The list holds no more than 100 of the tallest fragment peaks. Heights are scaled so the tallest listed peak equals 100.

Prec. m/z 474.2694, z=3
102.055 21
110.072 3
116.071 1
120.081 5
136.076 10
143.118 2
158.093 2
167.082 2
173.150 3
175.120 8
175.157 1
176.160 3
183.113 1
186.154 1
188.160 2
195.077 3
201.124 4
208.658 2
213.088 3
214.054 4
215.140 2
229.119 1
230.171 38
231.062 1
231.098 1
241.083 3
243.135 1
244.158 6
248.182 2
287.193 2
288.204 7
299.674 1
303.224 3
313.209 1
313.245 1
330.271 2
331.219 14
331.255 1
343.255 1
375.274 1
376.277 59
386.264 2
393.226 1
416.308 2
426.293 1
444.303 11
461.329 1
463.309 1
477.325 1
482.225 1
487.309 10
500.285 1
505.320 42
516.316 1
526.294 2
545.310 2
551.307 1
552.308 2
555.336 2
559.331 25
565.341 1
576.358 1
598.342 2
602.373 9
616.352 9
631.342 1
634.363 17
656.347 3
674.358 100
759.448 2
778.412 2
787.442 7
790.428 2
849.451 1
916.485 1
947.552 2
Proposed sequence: [+229.1629]-TIDDLEEK[+229.1629]
P(correct): 99%
Modified residues: a TMT 6/10/11-plex tag on the N-terminus and a TMT 6/10/11-plex tag on K8
Calculated mass: 1419.7863 Da
Bond coverage: 7 of 7
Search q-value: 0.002
Organism: Homo sapiens
Observed mass: 1419.786 Da
Order taken from the database: none
Peak annotations:
| m/z | ion |
|---|---|
| 102.055 | Imm-E |
| 201.124 | int ID-28 |
| 215.140 | int LE-28 |
| 229.119 | int ID |
| 230.171 | cleaved tag |
| 231.062 | int DD |
| 243.135 | int LE |
| 244.158 | y2-18^2 |
| 303.224 | a1 |
| 331.219 | b1 |
| 376.277 | y1 |
| 416.308 | a2 |
| 426.293 | b2-18 |
| 444.303 | b2 |
| 487.309 | y2-18 |
| 505.320 | y2 |
| 559.331 | b3 |
| 616.352 | y3-18 |
| 634.363 | y3 |
| 656.347 | b4-18 |
| 674.358 | b4 |
| 759.448 | a5 |
| 787.442 | b5 |
| 916.485 | b6 |

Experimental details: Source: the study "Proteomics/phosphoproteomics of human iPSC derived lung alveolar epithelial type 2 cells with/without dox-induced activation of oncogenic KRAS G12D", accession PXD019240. organism=Homo sapiens. Recorded for this sample: strain: iPSC line with NKX2-1 GFP and SFTPC tdTomato reporters; material: iPSC-derived alveolar epithelial type 2 cells; genotype: doxycycline-inducible KRAS G12D in AAVS1; extract: whole proteome; tmt mix: doxycycline vs vehicle. Enzyme: trypsin. The mass spectrometer was Q Exactive HF-X. Fragment m/z values are singly charged equivalents where a charge could be assigned, and as recorded otherwise.